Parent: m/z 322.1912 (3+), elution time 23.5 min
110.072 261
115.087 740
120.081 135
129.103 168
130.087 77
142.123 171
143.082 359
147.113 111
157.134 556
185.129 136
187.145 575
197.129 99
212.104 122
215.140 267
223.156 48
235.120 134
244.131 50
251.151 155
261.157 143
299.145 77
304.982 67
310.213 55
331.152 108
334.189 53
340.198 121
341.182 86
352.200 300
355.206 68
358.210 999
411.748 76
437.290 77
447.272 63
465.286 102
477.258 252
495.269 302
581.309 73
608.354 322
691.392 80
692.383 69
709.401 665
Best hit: AAITLHPNK (firm)
Mods: none
Elemental formula: C43H73N13O12
Protein match: Chondroitin sulfate synthase 3 (CHSY3, Q70JA7)
Protein positions: 389-397
Organism: Homo sapiens
Measured neutral mass: 963.552 Da
Fragment matches: 358.21 y3+; 115.09 a2+; 709.40 y6+; 187.15 internal IT-CO; 157.13 internal AI-CO; 143.08 b2+; 608.35 y5+; 495.27 y4+; 352.20 internal TLH; 215.14 internal IT; 110.07 H immonium; 477.26 y4-H2O+; 129.10 y1-H2O+; 251.15 internal LH; 261.16 y2+; 185.13 internal AI; 235.12 internal HP; 212.10 internal PN; 340.20 y3-H2O+; 147.11 y1+; 465.29 internal ITLH; 197.13 internal IT-H2O; 341.18 y3-NH3+; 691.39 y6-H2O+; 130.09 y1-NH3+; 411.75 y7++; 355.21 y6++; 334.19 internal TLH-H2O; 244.13 y2-NH3+; 223.16 internal LH-CO

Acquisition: The sample originates from Homo sapiens. Dissociation method: HCD.